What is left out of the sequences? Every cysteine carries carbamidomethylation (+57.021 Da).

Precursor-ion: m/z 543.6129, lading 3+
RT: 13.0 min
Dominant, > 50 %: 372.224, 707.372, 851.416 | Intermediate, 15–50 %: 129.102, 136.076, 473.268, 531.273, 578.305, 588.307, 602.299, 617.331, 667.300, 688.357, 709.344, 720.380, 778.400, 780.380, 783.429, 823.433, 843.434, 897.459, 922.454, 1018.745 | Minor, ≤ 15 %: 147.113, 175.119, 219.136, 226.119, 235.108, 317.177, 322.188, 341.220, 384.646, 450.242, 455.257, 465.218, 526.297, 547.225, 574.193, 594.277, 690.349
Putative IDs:
#1 IAHQQMAAAYATPGAK - 99%
Formula: C71H113N21O21S
Matched intensity: 60%
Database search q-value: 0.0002
Protein match: phosphoribosylaminoimidazole carboxylase (CHLRE_12g503300v5, A8IJJ8)
Protein positions: 401-416
Taxon: Chlamydomonas reinhardtii
Fragment ions:
m/z 129.10: y1-H2O
m/z 136.08: imm(Y)
m/z 147.11: y1
m/z 226.12: PGA internal
m/z 235.11: AY internal
m/z 322.19: b3
m/z 372.22: y4
m/z 450.24: b4
m/z 455.26: y5-H2O
m/z 465.22: AHQQ internal
m/z 473.27: y5
m/z 526.30: y6-H2O
m/z 578.31: b5
m/z 690.35: y7-NH3
m/z 707.37: y7
m/z 709.34: b6
m/z 778.40: y8
m/z 780.38: b7
m/z 851.42: b8
m/z 922.45: b9

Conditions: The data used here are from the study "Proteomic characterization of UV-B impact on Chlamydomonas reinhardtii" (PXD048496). organism=Chlamydomonas reinhardtii. Cells disrupted with glass beads; membrane-enriched pellet solubilized in SDS/Laemmli, stacked in NuPAGE gel, in-gel trypsin digestion; nanoLC-MS/MS on a C18 column with 120-min gradient, Q Exactive HF, label-free. Conditions of this sample: material: cells, membrane-enriched pellet; treatment: UV-B; time: 16 h; medium: High Salt Medium. Protein digestion was performed with trypsin. MS used: Q Exactive HF.